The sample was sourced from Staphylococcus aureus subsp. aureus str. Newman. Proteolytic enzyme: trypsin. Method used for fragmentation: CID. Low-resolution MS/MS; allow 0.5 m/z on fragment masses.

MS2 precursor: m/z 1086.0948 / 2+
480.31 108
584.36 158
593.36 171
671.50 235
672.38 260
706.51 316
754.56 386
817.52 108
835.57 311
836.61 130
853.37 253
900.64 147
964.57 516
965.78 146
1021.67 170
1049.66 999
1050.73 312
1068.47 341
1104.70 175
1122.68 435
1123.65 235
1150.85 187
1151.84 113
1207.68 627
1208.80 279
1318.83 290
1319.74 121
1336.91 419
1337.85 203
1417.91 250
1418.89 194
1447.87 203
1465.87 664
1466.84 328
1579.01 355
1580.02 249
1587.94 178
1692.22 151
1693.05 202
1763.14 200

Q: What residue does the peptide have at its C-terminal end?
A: It is lysine (K).

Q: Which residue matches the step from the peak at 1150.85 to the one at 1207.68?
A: Taking the difference yields 56.83, in agreement with glycine (G), residue mass 57.02.

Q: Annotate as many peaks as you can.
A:
480.31: b5
584.36: y5
593.36: b6
706.51: b7
754.56: y7
817.52: b8-H2O
835.57: b8
836.61: b8 iso1
964.57: b9
1021.67: b10
1049.66: y10
1050.73: y10 iso1
1104.70: b11-H2O
1122.68: b11
1123.65: b11 iso1
1150.85: y11
1151.84: y11 iso1
1207.68: y12
1208.80: y12 iso1
1318.83: b13
1336.91: y13
1337.85: y13 iso1
1417.91: b14
1418.89: b14 iso1
1447.87: y14-H2O
1465.87: y14
1466.84: y14 iso1
1579.01: y15
1580.02: y15 iso1
1587.94: b16
1692.22: y16
1763.14: y17

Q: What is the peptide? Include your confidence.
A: HGTIALIEEGTPVVGLATQEK[Label:13C(6)15N(2)] - almost certain, 99%

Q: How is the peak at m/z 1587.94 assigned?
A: m/z 1587.94 is assigned as b16, that is, the first 16 residues (HGTIALIEEGTPVVGL), charge 1+.

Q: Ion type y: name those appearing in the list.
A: y5, y7, y10, y11, y12, y13, y14, y15, y16 and y17.

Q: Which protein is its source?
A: Glutamine--fructose-6-phosphate aminotransferase [isomerizing] (glmS, A0A0H3KE75), residues 501 to 521.

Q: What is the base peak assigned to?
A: Ion: y10. m/z: 1049.66. Corresponds to the last 10 residues (PVVGLATQEK), charge 1+.